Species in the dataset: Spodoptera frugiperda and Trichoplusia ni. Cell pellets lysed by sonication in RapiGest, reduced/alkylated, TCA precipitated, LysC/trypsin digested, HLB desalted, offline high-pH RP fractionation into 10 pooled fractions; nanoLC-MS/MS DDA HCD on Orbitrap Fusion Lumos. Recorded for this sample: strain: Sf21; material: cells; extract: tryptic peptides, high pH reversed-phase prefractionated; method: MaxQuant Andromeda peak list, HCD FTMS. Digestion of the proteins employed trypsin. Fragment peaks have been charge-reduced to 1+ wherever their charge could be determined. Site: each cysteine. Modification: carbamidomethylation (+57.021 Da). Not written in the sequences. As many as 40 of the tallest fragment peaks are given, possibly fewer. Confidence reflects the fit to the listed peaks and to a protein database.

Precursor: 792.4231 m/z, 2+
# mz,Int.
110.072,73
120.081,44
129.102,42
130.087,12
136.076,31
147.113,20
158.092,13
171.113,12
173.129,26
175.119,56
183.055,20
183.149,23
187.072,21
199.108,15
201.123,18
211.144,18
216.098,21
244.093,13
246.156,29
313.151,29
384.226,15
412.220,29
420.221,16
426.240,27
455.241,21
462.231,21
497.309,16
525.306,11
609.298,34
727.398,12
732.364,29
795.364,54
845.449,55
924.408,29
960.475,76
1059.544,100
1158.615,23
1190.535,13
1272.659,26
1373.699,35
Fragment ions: 1059.544 -> y10; 960.475 -> y9; 175.119 -> y1; 845.449 -> y8; 1373.699 -> y13; 412.220 -> internal PTNV; 313.151 -> internal PTN; 732.364 -> y7; 426.240 -> b4; 1272.659 -> y12; 1158.615 -> y11; 183.149 -> a2; 216.098 -> internal TN; 211.144 -> b2; 497.309 -> a5; 199.108 -> internal PT; 158.092 -> y1-17; 171.113 -> internal PT-28; 525.306 -> b5
Peptide call: LPTNVVDINASEVGR - 99%
PTMs: none; Monoisotopic mass: 1582.8315 Da; Precursor mass error: +0.1 ppm; Intensity explained: 52%; Bonds covered: 8 of 14; Observed mass: 1582.832 Da